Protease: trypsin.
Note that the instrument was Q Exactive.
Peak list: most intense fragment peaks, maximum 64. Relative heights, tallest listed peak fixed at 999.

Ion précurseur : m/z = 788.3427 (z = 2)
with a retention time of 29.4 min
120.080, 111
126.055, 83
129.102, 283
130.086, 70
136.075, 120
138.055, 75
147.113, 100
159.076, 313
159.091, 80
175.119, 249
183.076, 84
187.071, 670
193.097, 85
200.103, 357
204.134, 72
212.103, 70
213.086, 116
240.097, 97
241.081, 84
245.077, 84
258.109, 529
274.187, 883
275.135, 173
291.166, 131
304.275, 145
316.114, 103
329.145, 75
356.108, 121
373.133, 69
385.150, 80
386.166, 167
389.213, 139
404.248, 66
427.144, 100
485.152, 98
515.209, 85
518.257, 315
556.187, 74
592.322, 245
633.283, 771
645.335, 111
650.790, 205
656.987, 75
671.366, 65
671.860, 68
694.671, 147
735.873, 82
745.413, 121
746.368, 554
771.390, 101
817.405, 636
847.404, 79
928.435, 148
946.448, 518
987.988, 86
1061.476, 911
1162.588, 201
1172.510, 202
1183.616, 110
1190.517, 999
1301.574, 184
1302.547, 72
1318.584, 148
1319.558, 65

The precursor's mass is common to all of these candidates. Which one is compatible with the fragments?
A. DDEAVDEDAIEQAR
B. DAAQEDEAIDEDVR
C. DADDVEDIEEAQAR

Answer: B
Counting the matched b and y ions gives 1 for A, 15 for B and 2 for C.

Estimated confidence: 0.99
Ions assigned: 175.119 [y1], 274.187 [y2], 389.213 [y3], 518.257 [y4], 633.283 [y5], 746.368 [y6], 817.405 [y7], 946.448 [y8], 1061.476 [y9], 1190.517 [y10], 1318.584 [y11], 187.071 [b2], 258.109 [b3], 386.166 [b4], 515.209 [b5], 928.435 [y8-H2O], 1172.510 [y10-H2O], 650.790 [y11-H2O 2+], 240.097 [b3-H2O], 159.076 [a2], 200.103 [internal AQ], 245.077 [internal ED], 316.114 [internal DEA], 329.145 [internal AQE], 373.133 [internal QED]